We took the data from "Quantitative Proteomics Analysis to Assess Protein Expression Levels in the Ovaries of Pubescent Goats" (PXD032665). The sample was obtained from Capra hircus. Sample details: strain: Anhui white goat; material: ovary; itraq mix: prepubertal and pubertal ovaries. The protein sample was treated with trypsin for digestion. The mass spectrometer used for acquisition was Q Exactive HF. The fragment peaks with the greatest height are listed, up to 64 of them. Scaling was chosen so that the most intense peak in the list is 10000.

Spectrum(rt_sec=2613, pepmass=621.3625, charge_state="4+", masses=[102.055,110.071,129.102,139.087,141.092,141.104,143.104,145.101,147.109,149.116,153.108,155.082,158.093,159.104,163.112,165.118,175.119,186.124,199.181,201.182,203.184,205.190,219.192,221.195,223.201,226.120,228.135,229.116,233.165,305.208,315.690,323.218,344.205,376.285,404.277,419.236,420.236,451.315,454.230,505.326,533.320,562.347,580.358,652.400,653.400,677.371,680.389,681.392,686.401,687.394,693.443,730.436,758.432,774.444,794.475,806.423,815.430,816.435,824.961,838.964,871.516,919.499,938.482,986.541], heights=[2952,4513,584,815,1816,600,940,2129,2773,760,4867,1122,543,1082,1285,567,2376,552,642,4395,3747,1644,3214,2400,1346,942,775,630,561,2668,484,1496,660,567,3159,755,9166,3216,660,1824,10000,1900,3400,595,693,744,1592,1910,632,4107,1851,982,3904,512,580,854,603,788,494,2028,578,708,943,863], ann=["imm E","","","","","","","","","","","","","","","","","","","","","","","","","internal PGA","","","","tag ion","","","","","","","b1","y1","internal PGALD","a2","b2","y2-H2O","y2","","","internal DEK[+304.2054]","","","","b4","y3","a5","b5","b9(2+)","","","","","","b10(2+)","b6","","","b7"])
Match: [+304.2054]-DLPGALDEK[+304.2054]ELIEK[+304.2054] (prob. 99%)
Mods: an iTRAQ 8-plex tag on the N-terminus, an iTRAQ 8-plex tag on K9 and an iTRAQ 8-plex tag on K14 | Formula: C90[13C]21H188N25[15N]3O34 | Calculated mass: 2481.4458 Da | Precursor mass error: -10.0 ppm | Matched intensity: 45% | Bonds covered: 11 of 13 | From protein: ARF like GTPase 8A (ARL8A, A0A452DPE1) | Protein positions: 133-146 | Neutral mass: 2481.421 Da